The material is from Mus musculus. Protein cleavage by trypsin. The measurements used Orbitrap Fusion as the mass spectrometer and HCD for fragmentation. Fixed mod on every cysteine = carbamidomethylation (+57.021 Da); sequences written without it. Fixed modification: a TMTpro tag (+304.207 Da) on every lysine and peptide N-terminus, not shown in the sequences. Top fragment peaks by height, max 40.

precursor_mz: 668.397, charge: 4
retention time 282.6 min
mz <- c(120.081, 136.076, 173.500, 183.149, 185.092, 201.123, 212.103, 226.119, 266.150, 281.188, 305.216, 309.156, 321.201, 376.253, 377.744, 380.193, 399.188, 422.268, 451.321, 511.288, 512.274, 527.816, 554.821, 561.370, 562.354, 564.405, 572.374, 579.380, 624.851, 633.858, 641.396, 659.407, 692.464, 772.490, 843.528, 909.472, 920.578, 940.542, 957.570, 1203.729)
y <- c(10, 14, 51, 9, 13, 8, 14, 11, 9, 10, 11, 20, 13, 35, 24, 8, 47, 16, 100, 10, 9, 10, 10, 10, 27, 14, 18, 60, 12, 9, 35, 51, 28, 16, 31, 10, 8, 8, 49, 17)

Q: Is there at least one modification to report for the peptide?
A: No modifications to list.

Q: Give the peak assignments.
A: [(451.321, "y1"), (579.380, "y2"), (659.407, "b4"), (957.570, "b7"), (399.188, "internal-PSVD"), (376.253, "b1"), (641.396, "b4-H2O"), (843.528, "b6"), (692.464, "y3"), (562.354, "y2-NH3"), (572.374, "b3"), (1203.729, "y8"), (772.490, "b5"), (212.103, "internal-NP"), (185.092, "internal-PS"), (305.216, "tag ion"), (226.119, "internal-PAG"), (561.370, "y2-H2O"), (511.288, "internal-PAGTAL"), (512.274, "internal-PSVDL"), (920.578, "y5"), (940.542, "b7-NH3"), (201.123, "internal-SL")]

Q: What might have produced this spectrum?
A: APVSLANPAGTALPSVDLLQK
Posterior probability: 0.99

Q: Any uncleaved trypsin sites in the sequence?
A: There are none.

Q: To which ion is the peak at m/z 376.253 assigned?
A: m/z 376.253: b1, the first residue (A), charge 1+.